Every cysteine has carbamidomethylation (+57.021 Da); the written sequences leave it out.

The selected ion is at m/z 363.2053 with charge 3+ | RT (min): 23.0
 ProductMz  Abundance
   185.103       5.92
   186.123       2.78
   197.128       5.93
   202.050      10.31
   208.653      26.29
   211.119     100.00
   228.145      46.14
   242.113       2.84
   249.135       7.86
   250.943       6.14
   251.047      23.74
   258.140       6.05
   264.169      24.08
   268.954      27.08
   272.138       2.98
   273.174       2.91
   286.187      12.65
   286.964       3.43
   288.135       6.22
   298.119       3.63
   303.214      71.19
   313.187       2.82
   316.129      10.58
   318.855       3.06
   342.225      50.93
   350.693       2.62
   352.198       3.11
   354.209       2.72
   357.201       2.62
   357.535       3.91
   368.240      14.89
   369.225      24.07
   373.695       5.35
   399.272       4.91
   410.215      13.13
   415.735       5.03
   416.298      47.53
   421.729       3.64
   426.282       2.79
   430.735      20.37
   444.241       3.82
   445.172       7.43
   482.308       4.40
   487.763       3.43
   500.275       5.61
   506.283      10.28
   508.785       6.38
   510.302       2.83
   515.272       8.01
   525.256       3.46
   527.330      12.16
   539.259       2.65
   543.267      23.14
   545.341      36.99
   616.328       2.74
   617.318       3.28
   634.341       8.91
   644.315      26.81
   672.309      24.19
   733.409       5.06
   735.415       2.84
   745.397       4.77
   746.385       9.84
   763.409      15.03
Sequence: LSGPVQHPPR, probability 0.90
Modified residues: none
Molecular formula: C48H78N16O13
Protein: Uncharacterized protein (CTHT_0035070, G0S6P0)
Location: 221-230
Observed mass: 1086.594 Da
Residues the ladder does not order: P8-R10
Explained peaks: 369.225 -> y(3); 506.283 -> y(4); 634.341 -> y(5); 733.409 -> y(6); 415.735 -> y(7)^2; 444.241 -> y(8)^2; 487.763 -> y(9)^2; 617.318 -> y(5)-17; 352.198 -> y(3)-17; 357.201 -> precursor-18^3

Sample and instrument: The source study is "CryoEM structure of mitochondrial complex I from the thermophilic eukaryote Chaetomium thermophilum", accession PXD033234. The sample was prepared from Thermochaetoides thermophila. Protease used: trypsin. Acquisition: HCD on Orbitrap Fusion Lumos.